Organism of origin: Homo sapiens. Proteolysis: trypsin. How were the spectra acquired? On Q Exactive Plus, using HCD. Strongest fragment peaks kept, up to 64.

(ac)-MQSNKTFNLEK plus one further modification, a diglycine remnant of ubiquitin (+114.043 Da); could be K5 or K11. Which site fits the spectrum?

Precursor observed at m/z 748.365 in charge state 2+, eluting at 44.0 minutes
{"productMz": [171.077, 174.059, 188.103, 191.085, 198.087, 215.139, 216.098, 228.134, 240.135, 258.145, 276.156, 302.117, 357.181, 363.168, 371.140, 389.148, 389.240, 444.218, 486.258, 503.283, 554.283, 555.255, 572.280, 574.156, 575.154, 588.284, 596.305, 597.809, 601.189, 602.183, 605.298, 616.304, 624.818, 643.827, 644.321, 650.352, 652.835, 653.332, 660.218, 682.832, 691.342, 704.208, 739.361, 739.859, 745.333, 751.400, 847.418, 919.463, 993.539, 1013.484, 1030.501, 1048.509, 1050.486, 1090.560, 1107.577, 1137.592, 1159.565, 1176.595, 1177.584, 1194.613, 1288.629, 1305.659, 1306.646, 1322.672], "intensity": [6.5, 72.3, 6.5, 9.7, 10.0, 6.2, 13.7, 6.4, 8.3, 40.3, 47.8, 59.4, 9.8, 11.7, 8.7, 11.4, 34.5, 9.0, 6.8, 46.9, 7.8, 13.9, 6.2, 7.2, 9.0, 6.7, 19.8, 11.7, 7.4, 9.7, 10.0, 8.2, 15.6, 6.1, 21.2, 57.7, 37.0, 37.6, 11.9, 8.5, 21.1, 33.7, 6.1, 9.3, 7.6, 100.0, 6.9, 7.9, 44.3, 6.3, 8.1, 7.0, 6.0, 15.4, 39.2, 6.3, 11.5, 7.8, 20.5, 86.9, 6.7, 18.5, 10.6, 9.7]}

(ac)-MQSNK(gg)TFNLEK, modified at K5. There is a fit between y2 at 276.156, y5 at 650.352 and y6 at 751.400 and K5, and none between y2 at 276.156, y5 at 650.352 and y6 at 751.400 and K11.

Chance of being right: 99%
Annotated peaks: [(276.156, "y2 +EK"), (389.240, "y3 +L"), (503.283, "y4 +N"), (650.352, "y5 +F"), (751.400, "y6 +T"), (993.539, "y7 +K(gg)"), (1107.577, "y8 +N"), (1194.613, "y9 +S"), (597.809, "y9^2"), (1322.672, "y10 +Q"), (174.059, "b1 +(ac)-M"), (302.117, "b2 +Q"), (389.148, "b3 +S"), (745.333, "b5 +NK(gg)"), (258.145, "y2-H2O"), (486.258, "y4-NH3"), (1090.560, "y8-NH3"), (1176.595, "y9-H2O"), (1177.584, "y9-NH3"), (652.835, "y10-H2O^2"), (653.332, "y10-NH3^2"), (371.140, "b3-H2O"), (739.361, "precursor-H2O^2"), (188.103, "int(QS-CO)"), (198.087, "int(QS-H2O)"), (216.098, "int(QS)"), (228.134, "int(NL)"), (363.168, "int(TFN)"), (444.218, "int(SNK(gg))"), (572.280, "int(QSNK(gg))"), (739.859, "precursor-H2O^2 M+1")]